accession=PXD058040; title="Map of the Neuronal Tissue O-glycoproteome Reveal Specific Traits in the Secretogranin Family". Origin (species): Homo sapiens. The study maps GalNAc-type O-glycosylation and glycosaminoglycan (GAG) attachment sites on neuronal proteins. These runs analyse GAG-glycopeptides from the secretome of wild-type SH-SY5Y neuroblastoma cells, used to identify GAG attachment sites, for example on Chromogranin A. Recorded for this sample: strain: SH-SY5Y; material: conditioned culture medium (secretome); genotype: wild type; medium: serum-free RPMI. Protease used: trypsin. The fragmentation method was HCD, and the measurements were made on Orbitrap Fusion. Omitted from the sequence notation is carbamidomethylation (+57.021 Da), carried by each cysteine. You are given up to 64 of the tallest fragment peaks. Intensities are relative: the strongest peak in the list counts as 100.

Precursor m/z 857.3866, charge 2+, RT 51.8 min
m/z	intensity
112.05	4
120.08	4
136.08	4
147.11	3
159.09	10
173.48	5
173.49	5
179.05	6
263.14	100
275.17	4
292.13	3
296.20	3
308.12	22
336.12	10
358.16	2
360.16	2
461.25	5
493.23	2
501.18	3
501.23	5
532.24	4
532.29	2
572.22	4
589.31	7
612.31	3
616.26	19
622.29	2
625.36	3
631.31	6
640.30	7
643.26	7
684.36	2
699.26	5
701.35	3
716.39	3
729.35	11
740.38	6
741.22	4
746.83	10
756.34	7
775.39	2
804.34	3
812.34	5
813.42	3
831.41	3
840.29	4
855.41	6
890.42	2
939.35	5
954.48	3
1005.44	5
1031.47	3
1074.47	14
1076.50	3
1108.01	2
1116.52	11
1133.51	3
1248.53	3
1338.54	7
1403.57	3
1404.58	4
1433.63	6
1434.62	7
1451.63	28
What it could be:
1) TLYDFPGNDAEDLPF | moderate, 80%
Observed mass: 1712.759 Da
Annotated peaks: {"imm(F)": 120.08, "imm(Y)": 136.08, "y2": 263.14, "int(EDL)": 358.16, "int(DFP)": 360.16, "b4": 493.23, "a5": 612.31, "b5-H2O": 622.29, "b5": 640.30, "y10": 1074.47, "b12": 1338.54, "b13-H2O": 1433.63, "b13-NH3": 1434.62, "b13": 1451.63}